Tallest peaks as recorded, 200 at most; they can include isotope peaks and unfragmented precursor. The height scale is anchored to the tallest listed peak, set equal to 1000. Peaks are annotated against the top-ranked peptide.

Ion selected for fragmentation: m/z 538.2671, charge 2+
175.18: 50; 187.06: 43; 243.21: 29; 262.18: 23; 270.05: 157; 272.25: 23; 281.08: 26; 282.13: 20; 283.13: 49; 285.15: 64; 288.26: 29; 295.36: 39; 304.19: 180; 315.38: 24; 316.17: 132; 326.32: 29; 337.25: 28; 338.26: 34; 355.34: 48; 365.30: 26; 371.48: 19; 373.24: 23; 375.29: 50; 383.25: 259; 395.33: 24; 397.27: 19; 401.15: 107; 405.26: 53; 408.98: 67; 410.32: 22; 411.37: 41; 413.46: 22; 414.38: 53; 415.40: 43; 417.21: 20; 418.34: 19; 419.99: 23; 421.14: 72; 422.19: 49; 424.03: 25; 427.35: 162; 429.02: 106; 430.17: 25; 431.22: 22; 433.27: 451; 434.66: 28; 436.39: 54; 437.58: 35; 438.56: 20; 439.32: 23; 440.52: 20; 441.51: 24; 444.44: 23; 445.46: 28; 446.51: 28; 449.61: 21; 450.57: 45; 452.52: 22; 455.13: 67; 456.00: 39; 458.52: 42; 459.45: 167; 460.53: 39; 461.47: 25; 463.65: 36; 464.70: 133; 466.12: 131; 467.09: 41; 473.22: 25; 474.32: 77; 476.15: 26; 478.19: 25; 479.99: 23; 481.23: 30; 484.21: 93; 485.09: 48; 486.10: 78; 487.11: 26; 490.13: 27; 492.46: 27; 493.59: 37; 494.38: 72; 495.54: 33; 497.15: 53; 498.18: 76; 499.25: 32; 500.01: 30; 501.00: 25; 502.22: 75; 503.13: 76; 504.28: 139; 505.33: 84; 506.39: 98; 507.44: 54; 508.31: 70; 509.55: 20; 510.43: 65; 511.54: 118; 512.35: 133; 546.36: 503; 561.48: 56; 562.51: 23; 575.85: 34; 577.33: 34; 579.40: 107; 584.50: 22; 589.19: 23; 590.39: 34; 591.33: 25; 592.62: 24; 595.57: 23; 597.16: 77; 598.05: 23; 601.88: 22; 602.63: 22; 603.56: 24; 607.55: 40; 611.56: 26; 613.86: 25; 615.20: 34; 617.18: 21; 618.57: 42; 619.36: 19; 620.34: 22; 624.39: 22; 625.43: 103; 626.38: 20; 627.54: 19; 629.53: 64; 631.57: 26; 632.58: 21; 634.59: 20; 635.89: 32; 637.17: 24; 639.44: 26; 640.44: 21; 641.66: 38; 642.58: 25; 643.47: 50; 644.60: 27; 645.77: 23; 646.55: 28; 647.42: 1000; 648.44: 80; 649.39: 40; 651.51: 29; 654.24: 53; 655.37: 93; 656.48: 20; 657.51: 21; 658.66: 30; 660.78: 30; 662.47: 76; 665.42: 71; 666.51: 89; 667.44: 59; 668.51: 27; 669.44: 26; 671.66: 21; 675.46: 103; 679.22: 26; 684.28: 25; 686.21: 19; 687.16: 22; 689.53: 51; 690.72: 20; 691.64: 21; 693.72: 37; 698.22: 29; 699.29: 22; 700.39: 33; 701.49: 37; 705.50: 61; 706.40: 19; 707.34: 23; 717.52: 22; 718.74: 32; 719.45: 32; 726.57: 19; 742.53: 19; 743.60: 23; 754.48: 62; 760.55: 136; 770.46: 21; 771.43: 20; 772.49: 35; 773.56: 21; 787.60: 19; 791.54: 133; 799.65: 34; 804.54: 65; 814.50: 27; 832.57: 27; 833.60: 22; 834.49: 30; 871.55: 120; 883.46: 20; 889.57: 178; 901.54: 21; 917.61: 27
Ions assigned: 175.18 y1, 304.19 y2, 316.17 b3, 433.27 y3, 512.35 b5-18, 546.36 y4, 625.43 b6-18, 626.38 b6-18 isotope, 647.42 y5, 648.44 y5 isotope, 760.55 y6, 871.55 y7-18, 889.57 y7
Peptide candidates:
  ADT(fo)LTLEER	0.85
  something unlisted	0.15
Modified residues: formylation on T3
Calculated monoisotopic mass: 1074.5193 Da
Error: +0.3 ppm
Explained intensity: 28%
Bonds covered: 7 of 8
Precursor neutral mass: 1074.520 Da
Order not fixed by the main ion series: A1-D2

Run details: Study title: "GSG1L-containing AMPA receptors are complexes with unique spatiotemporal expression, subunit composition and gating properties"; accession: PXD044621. Sample origin: Rattus norvegicus. Recorded for this sample: material: brain membranes; extract: affinity purified protein complexes, in-gel tryptic digest. The digest was prepared with trypsin. Acquisition instrument: LTQ Orbitrap Elite. Fragment tolerance: 0.5 m/z.